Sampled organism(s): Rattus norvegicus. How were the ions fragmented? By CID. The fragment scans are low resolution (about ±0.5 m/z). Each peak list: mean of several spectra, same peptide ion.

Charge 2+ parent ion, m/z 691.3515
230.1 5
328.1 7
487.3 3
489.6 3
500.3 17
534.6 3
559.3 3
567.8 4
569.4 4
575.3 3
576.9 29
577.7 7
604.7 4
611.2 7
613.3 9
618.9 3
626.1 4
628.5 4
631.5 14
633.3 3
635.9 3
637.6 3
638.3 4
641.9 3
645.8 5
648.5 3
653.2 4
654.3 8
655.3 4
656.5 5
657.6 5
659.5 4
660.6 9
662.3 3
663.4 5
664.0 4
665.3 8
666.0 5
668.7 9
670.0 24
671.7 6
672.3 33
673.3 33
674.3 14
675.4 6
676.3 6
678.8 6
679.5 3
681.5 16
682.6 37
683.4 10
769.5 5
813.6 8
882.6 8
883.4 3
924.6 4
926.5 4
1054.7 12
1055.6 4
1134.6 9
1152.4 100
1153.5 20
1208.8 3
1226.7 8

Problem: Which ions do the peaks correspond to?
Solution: 328.1 = y3 +GDH, 500.3 = y5 +GD, 613.3 = y6 +L, 813.6 = y8 +SL, 926.5 = y9 +L, 1152.4 = y11 +PE, 576.9 = y11(2+), 230.1 = b2 +TK, 569.4 = b5 +PEL, 656.5 = b6 +S, 769.5 = b7 +L, 882.6 = b8 +L, 1054.7 = b10 +GD, 1226.7 = b12 +GD, 1134.6 = y11-H2O, 638.3 = b6-H2O, 1208.8 = b12-H2O, 682.6 = parent-H2O(2+), 883.4 = b8+i, 1153.5 = y11+i

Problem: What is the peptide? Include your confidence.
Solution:
1. TKPELSLLGDGDH | 0.99

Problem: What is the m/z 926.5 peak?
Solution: The peak at m/z 926.5 is y9: the last 9 residues (LSLLGDGDH), charge 1+.

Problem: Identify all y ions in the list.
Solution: y3, y5, y6, y8, y9 and y11.

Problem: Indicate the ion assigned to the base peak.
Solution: You are looking at y11 at m/z 1152.4, which corresponds to the last 11 residues (PELSLLGDGDH), charge 1+.

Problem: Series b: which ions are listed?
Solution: b2, b5, b6, b7, b8, b10 and b12.